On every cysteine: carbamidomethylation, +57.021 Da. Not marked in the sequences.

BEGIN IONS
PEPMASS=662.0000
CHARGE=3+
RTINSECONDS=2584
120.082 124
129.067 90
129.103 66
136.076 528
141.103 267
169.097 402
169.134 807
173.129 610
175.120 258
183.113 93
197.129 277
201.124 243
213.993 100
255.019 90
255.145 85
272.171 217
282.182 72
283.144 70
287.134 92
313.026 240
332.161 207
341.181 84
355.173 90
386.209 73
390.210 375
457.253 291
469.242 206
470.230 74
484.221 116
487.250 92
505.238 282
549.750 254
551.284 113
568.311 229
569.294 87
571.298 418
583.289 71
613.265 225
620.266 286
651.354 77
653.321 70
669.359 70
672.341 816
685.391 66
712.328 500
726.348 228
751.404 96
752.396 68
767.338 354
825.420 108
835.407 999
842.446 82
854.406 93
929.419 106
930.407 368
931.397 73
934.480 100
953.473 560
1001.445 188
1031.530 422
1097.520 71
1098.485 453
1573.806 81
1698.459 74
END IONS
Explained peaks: 175.120 y1, 272.171 y2, 386.209 y3, 457.253 y4, 571.298 y5, 672.341 y6, 835.407 y7, 934.480 y8, 1031.530 y9, 197.129 b2, 583.289 b5, 712.328 b6, 825.420 b7, 953.473 b8, 255.145 y2-NH3, 169.134 a2, 141.103 internal PA-CO, 169.097 internal PA, 287.134 internal TNA, 484.221 internal PAWE, 613.265 internal PAWEE, 726.348 internal PAWEEL, 136.076 imm. Y
Top hit: VPAWEELQPVYTNANPR
Confidence: 90%
Modifications: none
Calculated mass: 1982.9850 Da
Precursor error: -3.5 ppm
Matched intensity: 54%
Protein: Fc receptor-like protein 5 (FCRL5, Q96RD9)
Protein positions: 902-918
Organism: Homo sapiens
Order not fixed by the main ion series: V1-P2, A3-E5

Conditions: Material from Homo sapiens was analysed. Fragmented by HCD.